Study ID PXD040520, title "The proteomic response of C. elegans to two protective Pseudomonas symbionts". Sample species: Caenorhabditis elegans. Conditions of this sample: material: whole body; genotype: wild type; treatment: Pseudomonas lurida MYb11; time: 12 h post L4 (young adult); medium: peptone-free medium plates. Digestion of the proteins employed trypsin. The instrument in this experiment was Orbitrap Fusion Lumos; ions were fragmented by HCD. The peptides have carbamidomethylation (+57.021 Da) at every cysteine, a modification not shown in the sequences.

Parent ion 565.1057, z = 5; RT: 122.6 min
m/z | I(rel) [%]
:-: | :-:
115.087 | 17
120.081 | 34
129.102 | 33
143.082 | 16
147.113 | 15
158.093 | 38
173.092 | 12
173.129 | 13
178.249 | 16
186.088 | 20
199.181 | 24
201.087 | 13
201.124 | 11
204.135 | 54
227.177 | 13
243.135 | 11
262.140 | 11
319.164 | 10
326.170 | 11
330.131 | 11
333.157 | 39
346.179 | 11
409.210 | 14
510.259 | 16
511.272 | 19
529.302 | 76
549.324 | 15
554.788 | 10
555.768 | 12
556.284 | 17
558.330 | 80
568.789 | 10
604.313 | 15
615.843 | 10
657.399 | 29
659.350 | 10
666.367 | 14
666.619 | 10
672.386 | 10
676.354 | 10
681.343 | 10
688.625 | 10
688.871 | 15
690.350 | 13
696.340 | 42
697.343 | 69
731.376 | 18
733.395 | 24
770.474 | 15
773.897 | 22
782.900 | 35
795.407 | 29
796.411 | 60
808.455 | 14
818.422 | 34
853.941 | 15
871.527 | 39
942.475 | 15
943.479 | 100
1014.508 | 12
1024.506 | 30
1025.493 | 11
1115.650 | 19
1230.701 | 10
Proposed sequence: AAEELEKEGIHATVIDPFTIKPLDGK
Confidence in the match: confident
Alternative assignments: none
Modifications: none | Precursor error: +0.4 ppm | Organism: Caenorhabditis elegans | Stretches of unproven order: E3-H11, A12-T13, P17-F18, P22-L23
Annotation: 115.087 (a2) | 120.081 (imm(F)) | 129.102 (y1-H2O) | 143.082 (b2) | 147.113 (y1) | 204.135 (y2) | 319.164 (y3) | 326.170 (int. IDP) | 330.131 (int. AEE) | 346.179 (int. PFT) | 529.302 (y5) | 549.324 (y10-H2O 2+) | 558.330 (y10 2+) | 604.313 (b11 2+) | 615.843 (y11 2+) | 657.399 (y6) | 672.386 (y12 2+) | 681.343 (b13-H2O 2+) | 690.350 (b13 2+) | 731.376 (b14-NH3 2+) | 770.474 (y7) | 796.411 (b15 2+) | 853.941 (b16 2+) | 871.527 (y8) | 1115.650 (y10) | 1230.701 (y11)